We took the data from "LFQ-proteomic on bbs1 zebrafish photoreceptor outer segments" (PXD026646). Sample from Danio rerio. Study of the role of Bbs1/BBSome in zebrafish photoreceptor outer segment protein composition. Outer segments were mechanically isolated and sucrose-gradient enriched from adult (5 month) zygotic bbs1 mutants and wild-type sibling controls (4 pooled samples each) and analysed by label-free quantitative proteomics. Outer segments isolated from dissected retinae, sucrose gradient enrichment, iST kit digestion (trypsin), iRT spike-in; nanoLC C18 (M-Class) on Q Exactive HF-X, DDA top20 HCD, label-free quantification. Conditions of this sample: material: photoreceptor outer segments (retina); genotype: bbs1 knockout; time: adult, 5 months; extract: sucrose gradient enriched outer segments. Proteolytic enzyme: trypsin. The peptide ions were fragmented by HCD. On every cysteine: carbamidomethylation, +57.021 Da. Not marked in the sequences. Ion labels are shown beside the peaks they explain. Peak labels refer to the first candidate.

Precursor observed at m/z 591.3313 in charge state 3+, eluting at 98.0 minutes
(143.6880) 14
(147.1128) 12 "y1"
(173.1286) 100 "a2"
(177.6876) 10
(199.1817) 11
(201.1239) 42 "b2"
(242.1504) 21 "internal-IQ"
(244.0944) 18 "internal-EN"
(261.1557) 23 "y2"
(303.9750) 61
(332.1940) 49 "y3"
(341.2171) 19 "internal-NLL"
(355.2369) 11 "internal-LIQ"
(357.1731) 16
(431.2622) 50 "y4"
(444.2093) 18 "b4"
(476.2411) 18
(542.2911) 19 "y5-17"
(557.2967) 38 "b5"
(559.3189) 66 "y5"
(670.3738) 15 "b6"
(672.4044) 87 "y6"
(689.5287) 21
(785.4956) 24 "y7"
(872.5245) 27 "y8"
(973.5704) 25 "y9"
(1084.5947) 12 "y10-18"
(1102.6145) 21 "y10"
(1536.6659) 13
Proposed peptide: TVENLLETSLIQVANK [99%]
Mods: none; Formula: C77H134N20O27; Calculated mass: 1770.9727 Da; Precursor mass error: -0.4 ppm; Explained intensity: 81%; Cleavages seen: 13 of 15; Organism: Danio rerio; Neutral mass: 1770.972 Da; Residues whose order the peaks leave open: T1-V2, E3-N4